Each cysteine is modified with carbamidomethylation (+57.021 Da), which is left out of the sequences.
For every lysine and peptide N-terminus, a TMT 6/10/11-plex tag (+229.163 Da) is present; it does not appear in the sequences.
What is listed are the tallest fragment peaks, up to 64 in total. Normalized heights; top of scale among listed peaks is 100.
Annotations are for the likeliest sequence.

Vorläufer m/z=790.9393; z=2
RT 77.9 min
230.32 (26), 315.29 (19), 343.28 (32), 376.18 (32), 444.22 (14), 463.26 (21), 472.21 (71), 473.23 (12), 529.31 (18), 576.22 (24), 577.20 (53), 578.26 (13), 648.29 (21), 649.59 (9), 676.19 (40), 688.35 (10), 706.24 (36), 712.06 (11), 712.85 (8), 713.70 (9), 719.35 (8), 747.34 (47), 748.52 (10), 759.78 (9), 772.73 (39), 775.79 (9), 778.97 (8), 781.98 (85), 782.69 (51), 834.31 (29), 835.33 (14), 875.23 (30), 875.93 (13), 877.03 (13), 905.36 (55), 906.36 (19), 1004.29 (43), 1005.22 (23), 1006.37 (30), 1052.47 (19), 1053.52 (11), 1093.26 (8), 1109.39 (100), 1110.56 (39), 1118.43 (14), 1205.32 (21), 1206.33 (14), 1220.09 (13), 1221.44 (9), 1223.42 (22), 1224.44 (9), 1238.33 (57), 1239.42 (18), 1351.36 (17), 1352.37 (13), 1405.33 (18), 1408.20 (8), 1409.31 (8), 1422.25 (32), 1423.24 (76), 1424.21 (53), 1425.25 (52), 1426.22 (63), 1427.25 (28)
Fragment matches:
a1: 315.29
b1: 343.28
y1: 376.18
a2: 444.22
y2: 463.26
b2: 472.21
b2+i: 473.23
b3: 529.31
y3: 577.20
y3+i: 578.26
a4: 648.29
b4: 676.19
y4: 706.24
a5: 719.35
b5: 747.34
b5+i: 748.52
prec-H2O^2: 781.98
prec-NH3^2: 782.69
y5: 834.31
y5+i: 835.33
b6: 875.23
y6: 905.36
y6+i: 906.36
b7: 1004.29
b7+i: 1005.22
y7: 1052.47
y7+i: 1053.52
y8: 1109.39
y8+i: 1110.56
b8: 1118.43
b9: 1205.32
b9+i: 1206.33
y9-NH3: 1221.44
y9: 1238.33
y9+i: 1239.42
Rank 1: LEGFAQENSK
Est. probability: 99%
Theoretical neutral mass: 1579.8612 Da | Precursor mass error: +1.8 ppm | Share of listed intensity explained: 63% | Cleavages seen: 9 of 9 | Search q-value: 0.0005 | Organism: Mus musculus | Observed mass: 1579.864 Da | Residues the ladder does not order: none

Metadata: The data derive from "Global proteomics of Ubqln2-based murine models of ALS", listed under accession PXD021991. The study covers Homo sapiens and Mus musculus. Conditions of this sample: material: hippocampus; tmt channels: Ubqln2 knockout and wild type littermates mixed; method: TMT10-plex SPS-MS3, Orbitrap Fusion; fraction: 7. Proteolysis was carried out with trypsin. Precursor fragmentation: CID. The fragment scans are low resolution (about ±0.5 m/z).